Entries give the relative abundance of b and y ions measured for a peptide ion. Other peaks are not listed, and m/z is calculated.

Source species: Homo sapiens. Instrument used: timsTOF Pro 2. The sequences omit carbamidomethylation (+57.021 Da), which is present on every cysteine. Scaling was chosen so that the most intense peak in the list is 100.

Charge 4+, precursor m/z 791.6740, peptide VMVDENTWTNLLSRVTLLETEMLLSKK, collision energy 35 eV
[1304.7494, 17.6] y11;
[1295.7173, 5.7] y22++;
[1191.6653, 30.2] y10;
[1078.5813, 50.9] y9;
[1076.4717, 11.3] b9;
[1044.6085, 6.3] y18++;
[975.4241, 28.3] b8;
[949.5387, 51.6] y8;
[848.4910, 52.8] y7;
[830.4116, 14.5] b14++;
[789.3447, 48.4] b7;
[719.4484, 22.0] y6;
[703.4022, 100.0] y12++;
[652.8784, 40.3] y11++;
[574.2542, 32.7] b5;
[475.3239, 49.7] y4;
[330.1846, 19.5] b3

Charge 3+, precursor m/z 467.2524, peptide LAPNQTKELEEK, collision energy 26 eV
[1118.5688, 42.1] y9;
[1004.5259, 42.1] y8;
[876.4673, 10.7] y7;
[775.4196, 34.0] y6;
[647.3246, 57.4] y5;
[643.8329, 100.0] y11++;
[608.3144, 27.4] y10++;
[559.7880, 45.2] y9++;
[518.2820, 86.3] y4;
[438.7373, 60.9] y7++;
[405.1980, 40.1] y3;
[276.1554, 27.9] y2

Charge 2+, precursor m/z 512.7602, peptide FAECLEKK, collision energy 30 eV
[878.4077, 18.5] b7;
[877.4448, 50.8] y7;
[806.4077, 100.0] y6;
[750.3127, 45.2] b6;
[677.3651, 48.6] y5;
[621.2701, 15.4] b5;
[517.3344, 40.9] y4;
[404.2504, 16.3] y3;
[348.1554, 31.1] b3;
[275.2078, 38.8] y2;
[219.1128, 37.8] b2

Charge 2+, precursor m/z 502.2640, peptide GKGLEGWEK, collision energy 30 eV
[857.4152, 14.6] b8;
[818.4043, 100.0] y7;
[761.3828, 15.1] y6;
[728.3726, 13.5] b7;
[648.2988, 23.4] y5;
[542.2933, 29.9] b6;
[519.2562, 19.4] y4;
[485.2718, 12.9] b5;
[462.2347, 30.5] y3;
[276.1554, 28.8] y2